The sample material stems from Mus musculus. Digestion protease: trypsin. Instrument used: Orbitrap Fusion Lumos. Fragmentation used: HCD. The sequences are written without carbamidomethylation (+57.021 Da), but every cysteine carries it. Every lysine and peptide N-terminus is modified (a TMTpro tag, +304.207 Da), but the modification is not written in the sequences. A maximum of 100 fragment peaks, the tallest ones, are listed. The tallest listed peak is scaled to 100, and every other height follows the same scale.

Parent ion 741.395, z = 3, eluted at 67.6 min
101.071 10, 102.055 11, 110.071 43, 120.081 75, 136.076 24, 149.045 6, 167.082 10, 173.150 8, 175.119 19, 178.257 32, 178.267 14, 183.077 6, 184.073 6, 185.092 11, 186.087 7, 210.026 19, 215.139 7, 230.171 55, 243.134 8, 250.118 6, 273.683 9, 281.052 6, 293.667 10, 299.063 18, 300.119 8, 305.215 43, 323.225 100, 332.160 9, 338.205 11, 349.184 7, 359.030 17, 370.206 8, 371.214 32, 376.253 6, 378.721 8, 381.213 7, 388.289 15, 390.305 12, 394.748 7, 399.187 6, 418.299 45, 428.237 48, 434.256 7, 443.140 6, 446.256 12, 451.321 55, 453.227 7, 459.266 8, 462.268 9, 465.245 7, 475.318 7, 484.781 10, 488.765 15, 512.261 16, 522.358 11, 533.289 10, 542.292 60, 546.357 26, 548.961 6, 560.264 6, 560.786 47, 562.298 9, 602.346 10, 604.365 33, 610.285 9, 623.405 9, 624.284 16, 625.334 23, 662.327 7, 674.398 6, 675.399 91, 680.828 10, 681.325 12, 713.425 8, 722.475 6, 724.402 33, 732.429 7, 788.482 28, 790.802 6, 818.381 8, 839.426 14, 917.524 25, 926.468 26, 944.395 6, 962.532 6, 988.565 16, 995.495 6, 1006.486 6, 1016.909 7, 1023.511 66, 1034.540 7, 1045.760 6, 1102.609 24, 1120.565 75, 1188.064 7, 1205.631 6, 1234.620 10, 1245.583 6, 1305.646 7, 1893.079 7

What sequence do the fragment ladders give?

In neutral form, the 3+ precursor at m/z 741.395 has a mass of 2221.163 Da.

y-ion series, C-terminus onward, starting at 19.018 (water plus a proton):
y1 175.119: +156.101 = R
y3 349.184: +174.065 = possibly S + S
y4 462.268: +113.084 = L/I
y5 625.334: +163.066 = Y
y6 724.402: +99.068 = V
y7 839.426: +115.024 = D
y8 926.468: +87.042 = S
y9 1023.511: +97.043 = P
y10 1120.565: +97.054 = P
y11 1234.620: +114.055 = N
y12 1305.646: +71.026 = A
Spacing between the final y ion and MH+: 916.52 = a gap that this step does not resolve

b-ion series, N-terminus onward, starting at 1.007 (a proton):
b1 418.299: +417.292 = L/I with the terminal +304.21
b2 546.357: +128.058 = Q
b3 675.399: +129.042 = E
b4 788.482: +113.083 = L/I
b5 917.524: +129.042 = E
b6 988.565: +71.041 = A
b7 1102.609: +114.044 = N

Result: LQELEANPPSDVYL{174.065}R, incomplete where a mass is shown. L stands for leucine or isoleucine, which have the same mass.

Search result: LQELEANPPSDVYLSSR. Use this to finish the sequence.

174.065 = SS (calculated 174.064)
Its calculated mass is 2221.155 Da, and the precursor gives 2221.163.

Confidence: firm
Peak identities:
675.40	b3
1120.57	y10
1023.51	y9
560.79	y10 2+
418.30	b1
305.22	intact tag
724.40	y6
788.48	b4
926.47	y8
546.36	b2
917.52	b5
136.08	Imm-Y
1102.61	b7
625.33	y5
175.12	y1
512.26	y9 2+
988.57	b6
839.43	y7
390.31	a1
102.06	Imm-E
101.07	Imm-Q
1234.62	y11
462.27	y4
332.16	y3-NH3
300.12	internal PSD
1305.65	y12
349.18	y3
1006.49	y9-NH3
399.19	internal PSDV